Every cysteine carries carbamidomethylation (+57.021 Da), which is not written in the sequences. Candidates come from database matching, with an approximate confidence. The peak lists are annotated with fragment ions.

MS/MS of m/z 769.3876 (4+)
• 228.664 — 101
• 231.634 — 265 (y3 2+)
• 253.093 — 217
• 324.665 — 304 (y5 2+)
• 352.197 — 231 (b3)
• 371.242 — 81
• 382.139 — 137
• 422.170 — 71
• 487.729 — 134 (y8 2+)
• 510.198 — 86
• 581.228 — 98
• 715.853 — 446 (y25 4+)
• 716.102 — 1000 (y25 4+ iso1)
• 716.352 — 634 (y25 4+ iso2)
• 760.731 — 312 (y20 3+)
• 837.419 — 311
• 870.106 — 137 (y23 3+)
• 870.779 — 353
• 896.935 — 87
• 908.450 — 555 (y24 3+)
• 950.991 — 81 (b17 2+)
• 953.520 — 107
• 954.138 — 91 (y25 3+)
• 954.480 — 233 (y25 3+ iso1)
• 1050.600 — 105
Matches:
1) TLHDVNDHAPARPLSLYISPNDADMRR 90%
Modifications: none | Molecular formula: C131H208N42O42S | Theoretical neutral mass: 3073.5152 Da | Error: +2.0 ppm | Protein: MA superfamily peptidase (CCNA_01122, A0A0H3C6I6) | Position in protein: 69-95 | Organism: Caulobacter vibrioides | Neutral mass: 3073.521 Da | Order taken from the database: T1-L2, V5-D7, H8-Y17, I18-S19, P20-D22, A23-D24, M25-R27

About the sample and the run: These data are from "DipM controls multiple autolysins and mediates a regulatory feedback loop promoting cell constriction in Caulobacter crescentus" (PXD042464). Biological source: Caulobacter vibrioides. Sample details: strain: NA1000 derivative; material: cells; extract: anti-FLAG co-immunoprecipitation after formaldehyde crosslinking. Digest: trypsin. Spectra were acquired by HCD fragmentation; the instrument was Q Exactive Plus.